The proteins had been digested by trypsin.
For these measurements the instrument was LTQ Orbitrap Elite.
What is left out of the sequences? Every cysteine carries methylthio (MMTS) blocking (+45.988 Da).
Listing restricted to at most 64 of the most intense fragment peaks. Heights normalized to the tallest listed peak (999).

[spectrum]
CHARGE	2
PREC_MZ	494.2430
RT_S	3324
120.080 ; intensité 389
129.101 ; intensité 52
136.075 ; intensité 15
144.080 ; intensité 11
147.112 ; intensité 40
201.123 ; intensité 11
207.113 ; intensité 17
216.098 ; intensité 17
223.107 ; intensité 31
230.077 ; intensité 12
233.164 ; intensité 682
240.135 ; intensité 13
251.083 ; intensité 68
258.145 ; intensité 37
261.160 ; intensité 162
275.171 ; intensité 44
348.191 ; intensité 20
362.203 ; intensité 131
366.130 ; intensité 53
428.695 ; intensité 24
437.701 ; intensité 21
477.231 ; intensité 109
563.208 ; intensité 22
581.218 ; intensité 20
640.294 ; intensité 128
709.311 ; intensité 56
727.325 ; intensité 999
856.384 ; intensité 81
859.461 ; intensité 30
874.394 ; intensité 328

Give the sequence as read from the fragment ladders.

Precursor m/z = 494.2430, charge = 2+, neutral mass = 986.471 Da.

For the y series, read from the C-terminus and start from water plus a proton (19.018):
y1 147.112: +128.094 = K
y2 275.171: +128.059 = Q
y3 362.203: +87.032 = S
y4 477.231: +115.028 = D
y5 640.294: +163.063 = Y
y6 727.325: +87.031 = S
y7 874.394: +147.069 = F
Gap between the last y ion and the whole peptide (MH+): 113.08 = L/I

Stepping through the b ions from the N-terminus, beginning from a proton (1.007):
b2 261.160: +260.153 = a gap (could be F + L/I, in either order)
b3 348.191: +87.031 = S

Record: peptide LFSYDSQK, matched; mass 986.471 Da, calculated. Telling L from I takes more than these masses.

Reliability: 99%
Ion assignments:
120.080 → imm(F)
129.101 → y1-H2O
136.075 → imm(Y)
147.112 → y1
216.098 → internal SQ
233.164 → a2
258.145 → y2-NH3
261.160 → b2
275.171 → y2
348.191 → b3
362.203 → y3
366.130 → internal SYD
428.695 → y7-H2O 2+
437.701 → y7 2+
477.231 → y4
640.294 → y5
709.311 → y6-H2O
727.325 → y6
856.384 → y7-H2O
874.394 → y7